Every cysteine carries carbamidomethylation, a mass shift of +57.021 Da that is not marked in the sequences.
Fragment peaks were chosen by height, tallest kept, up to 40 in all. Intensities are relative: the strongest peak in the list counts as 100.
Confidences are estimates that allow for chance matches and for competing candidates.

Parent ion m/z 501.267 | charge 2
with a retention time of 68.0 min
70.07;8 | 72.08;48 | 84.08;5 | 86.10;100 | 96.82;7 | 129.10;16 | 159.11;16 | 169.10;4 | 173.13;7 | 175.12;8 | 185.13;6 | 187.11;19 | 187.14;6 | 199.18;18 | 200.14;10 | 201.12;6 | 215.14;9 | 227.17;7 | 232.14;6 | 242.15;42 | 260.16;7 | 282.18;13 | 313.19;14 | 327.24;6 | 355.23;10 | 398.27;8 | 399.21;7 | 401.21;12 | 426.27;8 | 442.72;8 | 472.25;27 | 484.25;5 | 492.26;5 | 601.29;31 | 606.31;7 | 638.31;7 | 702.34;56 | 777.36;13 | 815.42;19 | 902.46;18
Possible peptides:
  VSLTEAPER	confident
PTMs: none; Matched intensity: 68%; Bond coverage: 7 of 8; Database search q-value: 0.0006; Residues the ladder does not order: P7-E8
Matched peaks:
70.07;8 (imm. P) | 72.08;48 (imm. V) | 84.08;5 (unassigned) | 86.10;100 (imm. L/I) | 96.82;7 (unassigned) | 129.10;16 (unassigned) | 159.11;16 (a2) | 169.10;4 (b2-H2O) | 173.13;7 (int. SL-CO) | 175.12;8 (y1) | 185.13;6 (unassigned) | 187.11;19 (b2) | 187.14;6 (int. LT-CO) | 199.18;18 (unassigned) | 200.14;10 (unassigned) | 201.12;6 (int. SL) | 215.14;9 (int. LT) | 227.17;7 (unassigned) | 232.14;6 (unassigned) | 242.15;42 (unassigned) | 260.16;7 (unassigned) | 282.18;13 (b3-H2O) | 313.19;14 (unassigned) | 327.24;6 (unassigned) | 355.23;10 (unassigned) | 398.27;8 (unassigned) | 399.21;7 (y7-H2O++) | 401.21;12 (y3) | 426.27;8 (unassigned) | 442.72;8 (y8-H2O++) | 472.25;27 (y4) | 484.25;5 (unassigned) | 492.26;5 (parent-H2O++) | 601.29;31 (y5) | 606.31;7 (unassigned) | 638.31;7 (unassigned) | 702.34;56 (y6) | 777.36;13 (unassigned) | 815.42;19 (y7) | 902.46;18 (y8)

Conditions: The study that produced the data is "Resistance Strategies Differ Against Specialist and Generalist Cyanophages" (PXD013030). Conditions of this sample: organism: Synechococcus; treatment: cyanophage infection. Proteolysis: trypsin. The peptide ions were fragmented by HCD; the mass spectrometer was Q Exactive.